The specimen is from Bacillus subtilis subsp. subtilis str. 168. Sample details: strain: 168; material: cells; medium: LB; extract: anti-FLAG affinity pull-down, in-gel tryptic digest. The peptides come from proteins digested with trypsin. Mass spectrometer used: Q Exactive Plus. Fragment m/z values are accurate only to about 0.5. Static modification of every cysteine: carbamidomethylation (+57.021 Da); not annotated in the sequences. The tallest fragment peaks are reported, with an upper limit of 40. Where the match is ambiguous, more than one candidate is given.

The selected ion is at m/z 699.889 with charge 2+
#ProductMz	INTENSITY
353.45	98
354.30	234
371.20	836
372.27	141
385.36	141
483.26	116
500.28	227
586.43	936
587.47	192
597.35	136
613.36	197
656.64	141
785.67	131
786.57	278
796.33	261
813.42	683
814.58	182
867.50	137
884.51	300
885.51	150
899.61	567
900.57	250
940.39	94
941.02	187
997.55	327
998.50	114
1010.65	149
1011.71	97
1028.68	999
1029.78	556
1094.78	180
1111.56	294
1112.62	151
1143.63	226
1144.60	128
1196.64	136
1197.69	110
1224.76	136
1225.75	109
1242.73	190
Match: RVDELAEALNLR
Confidence in the match: firm
Could also be: none close
Formula: C59H103N19O20; Explained intensity: 85%; Protein match: DEAD-box ATP-dependent RNA helicase CshA (cshA, P96614); Taxon: Bacillus subtilis; Order not fixed by the main ion series: A6-E7
Labelled peaks: y9 1028.68, y5 586.43, b3 371.20, b7 813.42, y8 899.61, y9 M+1 1029.78, b9 997.55, b8 884.51, b10 1111.56, y7 786.57, b7-NH3 796.33, y8 M+1 900.57, b3-NH3 354.30, b4 500.28, y10 1143.63, b5 613.36, y5 M+1 587.47, y11 1242.73, b7 M+1 814.58, b10 M+1 1112.62, b8 M+1 885.51, b3 M+1 372.27, b8-NH3 867.50, b11 1224.76, y10 M+1 1144.60, b4-NH3 483.26, b9 M+1 998.50, b11 M+1 1225.75